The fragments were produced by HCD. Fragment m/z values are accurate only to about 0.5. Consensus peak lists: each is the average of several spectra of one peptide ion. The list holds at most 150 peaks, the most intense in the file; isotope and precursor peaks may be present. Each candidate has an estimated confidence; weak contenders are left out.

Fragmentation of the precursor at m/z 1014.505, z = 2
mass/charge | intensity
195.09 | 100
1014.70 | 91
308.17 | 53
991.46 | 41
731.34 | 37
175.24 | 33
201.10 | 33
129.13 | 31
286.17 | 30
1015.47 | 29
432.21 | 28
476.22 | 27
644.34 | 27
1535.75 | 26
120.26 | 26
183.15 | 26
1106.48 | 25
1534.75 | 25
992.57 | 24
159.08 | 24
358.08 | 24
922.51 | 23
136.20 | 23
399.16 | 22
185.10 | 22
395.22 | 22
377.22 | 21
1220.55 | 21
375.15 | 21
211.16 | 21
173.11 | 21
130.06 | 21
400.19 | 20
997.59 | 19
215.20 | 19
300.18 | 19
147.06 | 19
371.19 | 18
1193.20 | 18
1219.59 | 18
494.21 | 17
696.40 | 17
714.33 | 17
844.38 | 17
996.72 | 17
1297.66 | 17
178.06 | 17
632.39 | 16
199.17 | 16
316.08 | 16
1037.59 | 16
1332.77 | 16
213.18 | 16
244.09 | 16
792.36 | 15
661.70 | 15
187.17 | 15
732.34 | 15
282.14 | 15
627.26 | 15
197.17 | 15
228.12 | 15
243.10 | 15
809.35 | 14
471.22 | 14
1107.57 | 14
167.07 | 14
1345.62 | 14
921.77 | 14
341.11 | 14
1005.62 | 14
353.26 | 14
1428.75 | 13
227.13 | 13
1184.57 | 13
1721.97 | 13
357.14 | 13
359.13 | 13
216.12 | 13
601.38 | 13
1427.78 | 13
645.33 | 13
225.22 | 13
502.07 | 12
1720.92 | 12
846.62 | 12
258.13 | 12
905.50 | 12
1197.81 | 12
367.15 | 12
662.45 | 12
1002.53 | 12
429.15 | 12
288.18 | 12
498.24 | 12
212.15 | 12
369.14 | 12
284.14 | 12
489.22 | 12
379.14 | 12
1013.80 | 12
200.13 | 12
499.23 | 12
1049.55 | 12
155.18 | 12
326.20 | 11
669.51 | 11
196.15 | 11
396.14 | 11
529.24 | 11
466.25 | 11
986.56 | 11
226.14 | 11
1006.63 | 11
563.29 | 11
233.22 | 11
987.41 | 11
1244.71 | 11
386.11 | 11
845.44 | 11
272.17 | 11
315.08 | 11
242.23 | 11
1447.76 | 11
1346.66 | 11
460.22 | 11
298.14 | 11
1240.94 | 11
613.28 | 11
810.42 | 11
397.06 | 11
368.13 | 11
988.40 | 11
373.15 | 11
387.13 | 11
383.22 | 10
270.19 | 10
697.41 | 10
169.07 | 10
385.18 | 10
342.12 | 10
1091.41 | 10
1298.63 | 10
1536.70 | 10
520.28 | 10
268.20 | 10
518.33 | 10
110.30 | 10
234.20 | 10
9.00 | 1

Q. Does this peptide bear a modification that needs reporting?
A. Nope.

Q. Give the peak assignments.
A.
175.24: y1
432.21: y3
644.34: y5
731.34: y6
844.38: y7
991.46: y8
1106.48: y9
1219.59: y10
1332.77: y11
1447.76: y12
1534.75: y13
1720.92: y15
195.09: b2
308.17: b3
395.22: b4
494.21: b5
696.40: b7
809.35: b8
922.51: b9
1037.59: b10
1184.57: b11
1297.66: b12
286.17: y2-H2O
529.24: y4-H2O
627.26: y5-NH3
714.33: y6-NH3
377.22: b4-H2O
476.22: b5-H2O
563.29: b6-H2O
167.07: a2
466.25: a5
1005.62: parent-H2O(2+)
645.33: y5 iso1
732.34: y6 iso1
845.44: y7 iso1
992.57: y8 iso1
1107.57: y9 iso1
1298.63: b12 iso1
1535.75: y13 iso1
1721.97: y15 iso1

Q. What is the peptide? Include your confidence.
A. GHLSVSDLLDFISPDQER [99%]

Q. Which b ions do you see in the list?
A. b2, b3, b4, b5, b7, b8, b9, b10, b11 and b12.

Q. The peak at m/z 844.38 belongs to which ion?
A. m/z 844.38 is labelled y7, which refers to the last 7 residues (ISPDQER), charge 1+.